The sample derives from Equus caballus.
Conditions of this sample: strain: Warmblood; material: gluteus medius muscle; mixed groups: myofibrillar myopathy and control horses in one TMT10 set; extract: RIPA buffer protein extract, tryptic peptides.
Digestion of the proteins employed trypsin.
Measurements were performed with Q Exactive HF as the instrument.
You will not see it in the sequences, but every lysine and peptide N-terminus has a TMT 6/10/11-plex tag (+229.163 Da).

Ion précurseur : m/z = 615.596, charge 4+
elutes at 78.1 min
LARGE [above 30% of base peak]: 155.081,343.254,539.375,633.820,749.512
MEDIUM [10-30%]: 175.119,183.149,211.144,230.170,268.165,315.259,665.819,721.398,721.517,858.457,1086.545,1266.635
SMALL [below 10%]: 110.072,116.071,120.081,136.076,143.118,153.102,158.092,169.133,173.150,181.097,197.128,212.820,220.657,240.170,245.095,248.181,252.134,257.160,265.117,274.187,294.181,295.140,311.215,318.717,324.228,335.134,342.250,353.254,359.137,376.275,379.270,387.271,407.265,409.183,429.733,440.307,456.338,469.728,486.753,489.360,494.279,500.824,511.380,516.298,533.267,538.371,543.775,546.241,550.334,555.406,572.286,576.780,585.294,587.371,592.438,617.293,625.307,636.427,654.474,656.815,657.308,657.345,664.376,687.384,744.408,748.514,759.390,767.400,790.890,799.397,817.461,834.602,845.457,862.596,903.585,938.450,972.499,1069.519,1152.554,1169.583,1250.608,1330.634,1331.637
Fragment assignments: 175.119 is y1+; 274.187 is y2+; 387.271 is y3+; 550.334 is y4+; 664.376 is y5+; 721.398 is y6+; 858.457 is y7+; 429.733 is y7++; 972.499 is y8+; 486.753 is y8++; 1086.545 is y9+; 543.775 is y9++; 617.293 is y10++; 1330.634 is y11+; 665.819 is y11++; 799.397 is y14++; 533.267 is y14+++; 343.254 is b1+; 440.307 is b2+; 539.375 is b3+; 636.427 is b4+; 749.512 is b5+; 862.596 is b6+; 158.092 is y1-NH3+; 257.160 is y2-NH3+; 1069.519 is y9-NH3+; 1169.583 is y10-CH4SO+; 585.294 is y10-CH4SO++; 1266.635 is y11-CH4SO+; 633.820 is y11-CH4SO++; 657.308 is y11-NH3++; 767.400 is y14-CH4SO++; 790.890 is y14-NH3++; 315.259 is a1+; 511.380 is a3+; 721.517 is a5+; 834.602 is a6+; 155.081 is internal PG; 169.133 is internal PV-CO; 183.149 is internal PI-CO; 197.128 is internal PV; 211.144 is internal PI; 245.095 is internal PM(+15.99); 268.165 is internal LPG; 294.181 is internal PVP; 324.228 is internal PIL; 335.134 is internal GNY; 359.137 is internal PM(+15.99)N; 407.265 is internal PVPI; 110.072 is immonium H; 136.076 is immonium Y; 230.170 is cleaved tag; 1331.637 is y11+ isotope
Hits: {"IPVPILPGLPM(+15.99)NNHGNYIVR": "secure, 99%"}
Share of listed intensity explained: 80% | Bonds covered: 17 of 19 | Observed mass: 2458.355 Da
Probably mixed in: LTGADGTPPGFLLK [z=3] - 376.275 is y1+; 489.360 is y2+; 687.384 is b5+; 744.408 is b6+; 845.457 is b7+; 903.585 is y6+